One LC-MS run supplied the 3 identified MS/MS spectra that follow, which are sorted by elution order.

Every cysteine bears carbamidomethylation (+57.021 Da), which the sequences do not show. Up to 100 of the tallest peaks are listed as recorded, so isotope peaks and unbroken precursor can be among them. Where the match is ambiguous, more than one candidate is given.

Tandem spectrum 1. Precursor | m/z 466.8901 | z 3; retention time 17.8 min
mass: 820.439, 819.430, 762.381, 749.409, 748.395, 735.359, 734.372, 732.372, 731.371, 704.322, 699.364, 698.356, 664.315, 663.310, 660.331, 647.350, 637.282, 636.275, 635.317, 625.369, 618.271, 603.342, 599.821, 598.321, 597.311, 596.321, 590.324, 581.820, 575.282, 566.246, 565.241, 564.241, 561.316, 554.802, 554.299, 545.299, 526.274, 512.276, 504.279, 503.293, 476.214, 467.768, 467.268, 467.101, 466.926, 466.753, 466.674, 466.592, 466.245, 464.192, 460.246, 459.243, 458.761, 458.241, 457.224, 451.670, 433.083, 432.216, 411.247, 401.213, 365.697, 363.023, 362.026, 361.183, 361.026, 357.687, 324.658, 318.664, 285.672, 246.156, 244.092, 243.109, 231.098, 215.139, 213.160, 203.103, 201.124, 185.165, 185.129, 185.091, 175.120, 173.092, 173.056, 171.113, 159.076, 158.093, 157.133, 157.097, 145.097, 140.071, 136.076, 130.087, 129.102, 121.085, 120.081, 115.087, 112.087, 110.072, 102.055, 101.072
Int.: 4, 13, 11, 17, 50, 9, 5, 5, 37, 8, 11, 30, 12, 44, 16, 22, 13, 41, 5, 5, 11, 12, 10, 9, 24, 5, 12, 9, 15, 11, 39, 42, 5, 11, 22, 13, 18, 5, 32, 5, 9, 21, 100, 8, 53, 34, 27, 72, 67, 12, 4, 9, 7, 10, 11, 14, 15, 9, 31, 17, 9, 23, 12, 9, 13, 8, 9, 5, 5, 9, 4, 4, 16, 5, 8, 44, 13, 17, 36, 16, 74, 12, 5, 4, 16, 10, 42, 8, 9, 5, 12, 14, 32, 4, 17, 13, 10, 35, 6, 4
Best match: YRDEVVATCER selected as M+1 (very high, 99%)
Monoisotopic mass: 1396.6405 Da
Identified fragments:
ion	m/z
y1	175.120
b5	663.310
b4	564.241
y5	636.275
b4 iso1	565.241
y5 iso1	637.282
y3	464.192
Y immonium	136.076
b5 iso1	664.315
b4 iso2	566.246
b6	762.381
y5-H2O	618.271
y1-NH3	158.093
R-NH3 immonium	112.087
E immonium	102.055
a5	635.317

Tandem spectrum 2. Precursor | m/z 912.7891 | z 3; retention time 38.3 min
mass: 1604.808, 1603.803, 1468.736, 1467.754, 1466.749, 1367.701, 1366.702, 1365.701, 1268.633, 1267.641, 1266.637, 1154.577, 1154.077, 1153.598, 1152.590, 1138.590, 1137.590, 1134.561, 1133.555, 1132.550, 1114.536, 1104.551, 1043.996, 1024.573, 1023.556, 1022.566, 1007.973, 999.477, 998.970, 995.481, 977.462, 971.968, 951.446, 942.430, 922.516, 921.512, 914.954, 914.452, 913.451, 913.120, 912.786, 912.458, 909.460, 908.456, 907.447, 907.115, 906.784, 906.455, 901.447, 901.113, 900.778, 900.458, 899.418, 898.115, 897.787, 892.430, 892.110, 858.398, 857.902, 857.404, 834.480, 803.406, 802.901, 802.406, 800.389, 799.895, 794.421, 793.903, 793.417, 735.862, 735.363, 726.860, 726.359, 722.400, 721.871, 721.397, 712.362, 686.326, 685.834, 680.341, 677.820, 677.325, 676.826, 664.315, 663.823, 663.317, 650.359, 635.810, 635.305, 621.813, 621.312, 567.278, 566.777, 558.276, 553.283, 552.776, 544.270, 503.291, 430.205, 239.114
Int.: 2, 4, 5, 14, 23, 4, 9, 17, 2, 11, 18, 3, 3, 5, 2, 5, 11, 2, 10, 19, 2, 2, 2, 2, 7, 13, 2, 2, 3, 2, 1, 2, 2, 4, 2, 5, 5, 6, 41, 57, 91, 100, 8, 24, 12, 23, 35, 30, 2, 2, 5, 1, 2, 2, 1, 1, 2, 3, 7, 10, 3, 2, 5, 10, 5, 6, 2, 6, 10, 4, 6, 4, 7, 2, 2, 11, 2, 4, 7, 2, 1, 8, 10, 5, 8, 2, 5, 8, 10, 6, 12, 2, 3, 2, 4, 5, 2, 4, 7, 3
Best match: TRGDLHIDSHHTVEDTSIAFGSALR selected as M+1 (very high, 99%)
Monoisotopic mass: 2734.3423 Da
Identified fragments:
ion	m/z
precursor 3+	912.458
precursor 3+ iso1	912.786
precursor 3+ iso2	913.120
precursor 3+ iso3	913.451
precursor-H2O 3+ iso1	906.784
precursor-H2O 3+	906.455
b8	908.456
y14	1466.749
precursor-H2O 3+ iso2	907.115
b10	1132.550
y12	1266.637
y13	1365.701
y14 iso1	1467.754
y10	1022.566
precursor-H2O 3+ iso3	907.447
y11	1137.590
y12 iso1	1267.641
y7	721.397
b12-H2O 2+	676.826
y15 2+	802.406
b11 2+	635.305
b15 2+	857.404
b7	793.417
b10 iso1	1133.555
y13 iso1	1366.702
b11 2+ iso1	635.810
b12-H2O 2+ iso1	677.325
b8 iso1	909.460
b15 2+ iso1	857.902
b4	430.205
b13-H2O 2+	726.359
b12 2+	685.834
b14 2+	799.895
b13 2+	735.363
y15-NH3 2+	793.903
y11 iso1	1138.590
y9	921.512
b6-NH3 iso1	664.315
y15 2+ iso1	802.901
y21 2+	1153.598
y6	650.359
b17-H2O 2+	942.430
b13-H2O 2+ iso1	726.860
y13 iso2	1367.701
y5	503.291
b13 2+ iso1	735.862
y15	1603.803
b10 2+	566.777
y8	834.480
b15 2+ iso2	858.398
b18-H2O 2+	998.970
internal HT	239.114
b6-NH3	663.317
b16-NH3 2+	899.418
b10 2+ iso1	567.278
b6	680.341
y15 iso1	1604.808
b9	995.481
y9 iso1	922.516
b18-H2O 2+ iso1	999.477
y15 2+ iso2	803.406
a10	1104.551
y18 2+	971.968
y7 iso1	722.400
b17 2+	951.446
b18 2+	1007.973
y12 iso2	1268.633
b10 iso2	1134.561
b10-H2O	1114.536
b7 iso1	794.421
b9-H2O	977.462
b12-H2O 2+ iso2	677.820

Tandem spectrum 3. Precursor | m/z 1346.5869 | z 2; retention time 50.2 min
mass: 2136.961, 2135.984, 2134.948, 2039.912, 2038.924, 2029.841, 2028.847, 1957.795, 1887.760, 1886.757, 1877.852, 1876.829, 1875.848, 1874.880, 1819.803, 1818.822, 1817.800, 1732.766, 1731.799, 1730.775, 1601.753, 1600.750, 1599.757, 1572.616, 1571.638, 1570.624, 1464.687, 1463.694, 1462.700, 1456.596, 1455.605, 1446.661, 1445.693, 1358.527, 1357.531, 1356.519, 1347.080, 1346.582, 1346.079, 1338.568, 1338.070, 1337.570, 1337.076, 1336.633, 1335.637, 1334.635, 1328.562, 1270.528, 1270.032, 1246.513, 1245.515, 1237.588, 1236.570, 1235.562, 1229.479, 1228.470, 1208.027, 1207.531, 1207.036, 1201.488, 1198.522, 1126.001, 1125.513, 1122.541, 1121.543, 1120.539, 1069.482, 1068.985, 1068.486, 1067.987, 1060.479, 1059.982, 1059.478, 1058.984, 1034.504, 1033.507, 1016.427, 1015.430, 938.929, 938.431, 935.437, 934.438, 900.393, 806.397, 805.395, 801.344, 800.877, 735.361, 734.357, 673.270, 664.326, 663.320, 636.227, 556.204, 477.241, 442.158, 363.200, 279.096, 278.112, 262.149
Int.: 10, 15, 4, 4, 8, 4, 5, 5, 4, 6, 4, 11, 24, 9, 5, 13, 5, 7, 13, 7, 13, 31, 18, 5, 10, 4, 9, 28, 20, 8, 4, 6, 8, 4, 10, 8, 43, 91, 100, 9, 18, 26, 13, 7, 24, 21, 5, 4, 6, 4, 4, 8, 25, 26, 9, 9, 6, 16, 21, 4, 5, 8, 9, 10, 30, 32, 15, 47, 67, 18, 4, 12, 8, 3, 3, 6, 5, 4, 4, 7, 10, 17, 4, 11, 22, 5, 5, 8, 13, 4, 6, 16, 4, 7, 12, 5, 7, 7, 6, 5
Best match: YDYNPYGSMHQ[+0.9840]VDSVEAAWNTSR selected as M+1 (high, 90%)
Monoisotopic mass: 2690.1343 Da
Identified fragments:
ion	m/z
precursor 2+	1346.079
precursor 2+ iso1	1346.582
y19 2+	1068.486
y19 2+ iso1	1068.985
precursor 2+ iso2	1347.080
y10	1120.539
y14	1600.750
y10 iso1	1121.543
y13	1463.694
y11	1235.562
precursor-NH3 2+	1337.570
y11 iso1	1236.570
y17	1875.848
y12 iso1	1335.637
y7	805.395
y12	1334.635
y21 2+	1207.036
precursor-NH3 2+ iso1	1338.070
y8	934.438
y5	663.320
y21 2+ iso1	1207.531
y19 2+ iso2	1069.482
y19	2135.984
precursor-H2O 2+	1337.076
y15	1731.799
y6	734.357
y14 iso1	1601.753
y16	1818.822
y4	477.241
y19-NH3 2+	1059.982
y7 iso1	806.397
y8 iso1	935.437
b13	1571.638
b11	1357.531
y10 iso2	1122.541
b10 iso1	1229.479
b10	1228.470
precursor-NH3 2+ iso2	1338.568
y13 iso1	1464.687
y20 2+	1125.513
y19-H2O 2+	1059.478
y13-H2O	1445.693
y18	2038.924
b12	1456.596
y6 iso1	735.361
b2	279.096
y12 iso2	1336.633
b4	556.204
y17 2+	938.431
y3	363.200
y5 iso1	664.326
y21 2+ iso2	1208.027
internal YN	278.112
y9	1033.507
b16	1886.757
y13-NH3	1446.661
b18	2028.847
b17	1957.795
y21-NH3 2+	1198.522
y2	262.149
b3	442.158
y14 2+	800.877
b11 iso1	1358.527
b18 iso1	2029.841
b5-NH3	636.227
b16 iso1	1887.760
y17 2+ iso1	938.929
y18 iso1	2039.912
y19-NH3 2+ iso1	1060.479
y9 iso1	1034.504

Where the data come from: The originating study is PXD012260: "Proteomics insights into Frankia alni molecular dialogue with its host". The sample was obtained from Frankia alni ACN14a. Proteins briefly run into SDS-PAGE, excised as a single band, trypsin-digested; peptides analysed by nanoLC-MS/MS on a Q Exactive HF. Digest: trypsin.